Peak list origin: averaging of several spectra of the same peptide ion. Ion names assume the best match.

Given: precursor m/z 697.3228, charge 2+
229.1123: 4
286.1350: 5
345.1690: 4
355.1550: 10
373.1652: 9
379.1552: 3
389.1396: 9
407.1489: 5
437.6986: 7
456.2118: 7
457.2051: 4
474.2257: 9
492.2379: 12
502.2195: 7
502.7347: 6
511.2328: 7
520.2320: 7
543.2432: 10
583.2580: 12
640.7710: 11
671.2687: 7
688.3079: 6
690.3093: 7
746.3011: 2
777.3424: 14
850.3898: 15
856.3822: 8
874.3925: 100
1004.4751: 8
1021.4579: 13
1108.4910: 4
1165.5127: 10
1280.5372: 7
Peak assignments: 456.2118 y4; 543.2432 y5 +S; 690.3093 y6 +F; 777.3424 y7 +S; 874.3925 y8 +P; 437.6986 y8^2; 1021.4579 y9 +F; 511.2328 y9^2; 1108.4910 y10 +S; 1165.5127 y11 +G; 583.2580 y11^2; 1280.5372 y12 +D; 640.7710 y12^2; 229.1123 b2 +ID; 286.1350 b3 +G; 373.1652 b4 +S; 520.2320 b5 +F; 856.3822 y8-18; 355.1550 b4-18; 502.2195 b5-18; 345.1690 a4; 492.2379 a5; 688.3079 p-18^2; 407.1489 internal-DGSF; 671.2687 internal-PSFSHD
Putative peptide: IDGSFPSFSHDGK (prob. 99%)
Mods: none; Elemental formula: C62H88N16O21; Calculated monoisotopic mass: 1392.6310 Da; Cleavages seen: 9 of 12

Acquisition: Source organism: Zea mays. MS2 fragmentation method: CID.